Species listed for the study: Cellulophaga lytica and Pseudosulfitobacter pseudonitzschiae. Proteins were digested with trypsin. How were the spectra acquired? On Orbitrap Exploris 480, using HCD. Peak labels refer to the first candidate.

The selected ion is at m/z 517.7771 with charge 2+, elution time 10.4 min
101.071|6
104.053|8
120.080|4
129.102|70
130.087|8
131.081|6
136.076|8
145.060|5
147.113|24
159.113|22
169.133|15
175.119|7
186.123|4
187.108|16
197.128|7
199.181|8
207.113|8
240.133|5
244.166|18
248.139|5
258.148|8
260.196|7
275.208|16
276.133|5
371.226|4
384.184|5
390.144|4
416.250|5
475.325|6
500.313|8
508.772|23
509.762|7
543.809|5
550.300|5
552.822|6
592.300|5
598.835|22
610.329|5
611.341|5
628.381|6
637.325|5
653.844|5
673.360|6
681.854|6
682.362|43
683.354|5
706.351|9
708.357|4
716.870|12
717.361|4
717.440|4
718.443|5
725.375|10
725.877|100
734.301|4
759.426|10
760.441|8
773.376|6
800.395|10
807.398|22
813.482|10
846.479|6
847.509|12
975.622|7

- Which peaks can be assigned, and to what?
    101.071 a1
  104.053 imm M
  120.080 imm F
  129.102 y1-18
  130.087 y1-17
  147.113 y1
  244.166 y2
  248.139 a2
  276.133 b2
  390.144 b3-17
  500.313 y5
  508.772 p-18(2+)
  611.341 y6-17
  628.381 y6
  759.426 y7
  773.376 b7-18

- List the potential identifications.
  QFMQAGKPK 99%

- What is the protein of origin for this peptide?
  Aconitate hydratase A (Celly_0466, F0R9H9, Cellulophaga lytica), residues 77 to 85.

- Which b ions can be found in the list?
  b2.